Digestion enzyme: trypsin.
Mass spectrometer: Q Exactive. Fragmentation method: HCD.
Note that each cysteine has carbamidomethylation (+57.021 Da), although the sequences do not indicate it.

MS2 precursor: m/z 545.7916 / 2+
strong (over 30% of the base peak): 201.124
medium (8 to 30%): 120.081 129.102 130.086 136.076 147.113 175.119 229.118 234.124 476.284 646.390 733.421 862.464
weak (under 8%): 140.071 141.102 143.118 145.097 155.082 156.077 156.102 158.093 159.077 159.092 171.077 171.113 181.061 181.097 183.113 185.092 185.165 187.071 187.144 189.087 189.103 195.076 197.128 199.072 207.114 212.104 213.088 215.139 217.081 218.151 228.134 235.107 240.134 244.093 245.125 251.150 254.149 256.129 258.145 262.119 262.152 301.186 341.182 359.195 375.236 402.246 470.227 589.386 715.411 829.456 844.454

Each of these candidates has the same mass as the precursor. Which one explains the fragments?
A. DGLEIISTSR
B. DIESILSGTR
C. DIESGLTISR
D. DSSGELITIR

C, DIESGLTISR. Totals of matched b and y ions: 2 for A, 5 for B, 8 for C and 1 for D.

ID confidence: high, 99%
Fragment annotation: int. GL-CO = 143.118, y1-NH3+ = 158.093, int. GL = 171.113, y1+ = 175.119, int. LT-CO = 187.144, int. ES-CO = 189.087, int. LT-H2O = 197.128, int. ES-H2O = 199.072, a2+ = 201.124, int. LT = 215.139, int. ES = 217.081, b2+ = 229.118, int. SGL-H2O = 240.134, y2-NH3+ = 245.125, int. SGL = 258.145, y2+ = 262.152, int. SGLT = 359.195, y3+ = 375.236, y4+ = 476.284, y6+ = 646.390, y7-H2O+ = 715.411, y7+ = 733.421, y8-H2O+ = 844.454, y8+ = 862.464